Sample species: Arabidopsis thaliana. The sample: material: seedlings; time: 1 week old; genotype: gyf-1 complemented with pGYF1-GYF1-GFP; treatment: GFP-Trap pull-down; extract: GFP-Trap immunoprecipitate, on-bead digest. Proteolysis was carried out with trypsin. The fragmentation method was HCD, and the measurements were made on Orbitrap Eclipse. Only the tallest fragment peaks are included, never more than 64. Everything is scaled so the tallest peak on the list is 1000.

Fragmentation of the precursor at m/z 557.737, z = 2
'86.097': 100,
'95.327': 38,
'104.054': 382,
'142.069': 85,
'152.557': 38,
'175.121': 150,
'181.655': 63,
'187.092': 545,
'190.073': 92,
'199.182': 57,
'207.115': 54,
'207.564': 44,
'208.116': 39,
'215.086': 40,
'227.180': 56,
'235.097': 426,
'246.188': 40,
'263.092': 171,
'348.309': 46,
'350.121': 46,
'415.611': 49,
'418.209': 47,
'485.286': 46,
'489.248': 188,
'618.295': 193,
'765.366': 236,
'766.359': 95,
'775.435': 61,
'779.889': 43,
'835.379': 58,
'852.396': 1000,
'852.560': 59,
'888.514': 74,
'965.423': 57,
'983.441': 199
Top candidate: MMSFEAQDR
Estimated confidence: 99%
Modifications: none | Molecular formula: C45H71N13O16S2 | Monoisotopic mass: 1113.4583 Da | Backbone bonds with an ion: 7 of 8 | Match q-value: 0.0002 | Measured neutral mass: 1113.459 Da
Peak annotations:
'86.097': 100 <n/a>,
'95.327': 38 <n/a>,
'104.054': 382 <imm M>,
'142.069': 85 <n/a>,
'152.557': 38 <n/a>,
'175.121': 150 <y1>,
'181.655': 63 <n/a>,
'187.092': 545 <n/a>,
'190.073': 92 <n/a>,
'199.182': 57 <n/a>,
'207.115': 54 <n/a>,
'207.564': 44 <n/a>,
'208.116': 39 <n/a>,
'215.086': 40 <n/a>,
'227.180': 56 <n/a>,
'235.097': 426 <a2>,
'246.188': 40 <n/a>,
'263.092': 171 <b2>,
'348.309': 46 <n/a>,
'350.121': 46 <b3>,
'415.611': 49 <n/a>,
'418.209': 47 <y3>,
'485.286': 46 <n/a>,
'489.248': 188 <y4>,
'618.295': 193 <y5>,
'765.366': 236 <y6>,
'766.359': 95 <n/a>,
'775.435': 61 <n/a>,
'779.889': 43 <n/a>,
'835.379': 58 <y7-NH3>,
'852.396': 1000 <y7>,
'852.560': 59 <n/a>,
'888.514': 74 <n/a>,
'965.423': 57 <y8-H2O>,
'983.441': 199 <y8>